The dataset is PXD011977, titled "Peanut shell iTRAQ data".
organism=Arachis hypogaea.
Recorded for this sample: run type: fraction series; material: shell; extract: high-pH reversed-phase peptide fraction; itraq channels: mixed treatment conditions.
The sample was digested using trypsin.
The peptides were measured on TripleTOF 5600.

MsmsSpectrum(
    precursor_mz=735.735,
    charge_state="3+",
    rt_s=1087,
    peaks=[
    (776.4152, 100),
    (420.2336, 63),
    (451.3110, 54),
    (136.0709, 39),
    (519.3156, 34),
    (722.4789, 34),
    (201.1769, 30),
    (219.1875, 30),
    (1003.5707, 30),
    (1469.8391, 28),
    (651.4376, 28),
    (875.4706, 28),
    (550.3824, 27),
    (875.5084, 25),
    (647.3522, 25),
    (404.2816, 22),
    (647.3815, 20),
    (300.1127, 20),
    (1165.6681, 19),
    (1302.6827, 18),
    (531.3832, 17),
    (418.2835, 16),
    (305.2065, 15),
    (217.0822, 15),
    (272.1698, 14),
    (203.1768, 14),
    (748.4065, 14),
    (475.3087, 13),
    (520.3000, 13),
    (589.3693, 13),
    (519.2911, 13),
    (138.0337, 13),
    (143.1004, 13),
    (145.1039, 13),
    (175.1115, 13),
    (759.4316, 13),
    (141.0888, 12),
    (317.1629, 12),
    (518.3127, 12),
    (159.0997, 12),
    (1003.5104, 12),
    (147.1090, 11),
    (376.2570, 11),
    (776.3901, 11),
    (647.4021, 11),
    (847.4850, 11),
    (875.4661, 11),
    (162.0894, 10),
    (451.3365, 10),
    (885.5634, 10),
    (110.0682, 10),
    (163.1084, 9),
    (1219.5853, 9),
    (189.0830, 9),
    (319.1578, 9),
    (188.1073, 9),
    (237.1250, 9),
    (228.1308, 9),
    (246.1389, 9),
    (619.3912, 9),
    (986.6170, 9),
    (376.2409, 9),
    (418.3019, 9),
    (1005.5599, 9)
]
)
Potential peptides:
* (+304.21)-DVQEVQSETYATVK(+304.21) [0.99]
Modified residues: an iTRAQ 8-plex tag on the N-terminus and an iTRAQ 8-plex tag on K14
Share of listed intensity explained: 32%
Bond coverage: 8 of 13
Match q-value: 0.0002
Neutral mass: 2204.183 Da
Fragment annotation: 451.3110 -> y1, 550.3824 -> y2, 651.4376 -> y3, 722.4789 -> y4, 420.2336 -> b1, 519.3156 -> b2, 776.4152 -> b4, 875.4706 -> b5, 847.4850 -> a5